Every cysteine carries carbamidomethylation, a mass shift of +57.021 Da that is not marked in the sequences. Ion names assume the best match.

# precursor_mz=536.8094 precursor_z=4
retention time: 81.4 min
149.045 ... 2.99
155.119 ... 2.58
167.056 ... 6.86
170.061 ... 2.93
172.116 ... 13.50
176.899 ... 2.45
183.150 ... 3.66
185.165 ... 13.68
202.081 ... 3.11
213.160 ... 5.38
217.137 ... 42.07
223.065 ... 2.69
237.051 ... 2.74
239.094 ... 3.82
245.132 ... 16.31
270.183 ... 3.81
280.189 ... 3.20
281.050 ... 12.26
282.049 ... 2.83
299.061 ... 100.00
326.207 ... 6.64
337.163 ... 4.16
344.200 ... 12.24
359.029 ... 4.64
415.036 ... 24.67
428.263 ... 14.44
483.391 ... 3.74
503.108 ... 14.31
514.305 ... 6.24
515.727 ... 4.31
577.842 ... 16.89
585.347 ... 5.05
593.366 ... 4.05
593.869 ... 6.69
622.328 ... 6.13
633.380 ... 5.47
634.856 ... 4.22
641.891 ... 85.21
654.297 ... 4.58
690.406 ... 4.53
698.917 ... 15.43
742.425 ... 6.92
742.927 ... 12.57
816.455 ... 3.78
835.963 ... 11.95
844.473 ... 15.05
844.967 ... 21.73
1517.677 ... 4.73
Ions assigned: {"y9(2+)": 593.366, "y10(2+) +P": 641.891, "y10(3+)": 428.263, "y11(2+) +N": 698.917, "y12(2+) +S": 742.425, "y14(2+) +GF": 844.473, "b2 +MI": 245.132, "b3 +V": 344.200, "b5 +LG": 514.305, "y10-17(2+)": 633.380, "y11-17(2+)": 690.406, "y14-17(2+)": 835.963, "a2": 217.137, "int. IV-28": 185.165, "int. SN": 202.081, "int. IV": 213.160, "int. VLG": 270.183, "y14(2+) isotope": 844.967}
Putative IDs:
  MIVLGFSNPINWVRTRIK	probable
Mods: none | Precursor error: -0.2 ppm | Intensity explained: 50% | From protein: m-AAA protease-interacting protein 1, mitochondrial (MAIP1, Q8WWC4) | Position in protein: 110-127 | Species: Homo sapiens | Measured neutral mass: 2143.208 Da | Stretches of unproven order: M1-I2, I10-K18

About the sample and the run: The analysed material came from Homo sapiens. Experimental condition: strain: U2OS; treatment: hydroxyurea; time: 24 h; extract: His10-SUMO-2 conjugate purification (denaturing). Proteolysis was carried out with trypsin. Precursor fragmentation: HCD.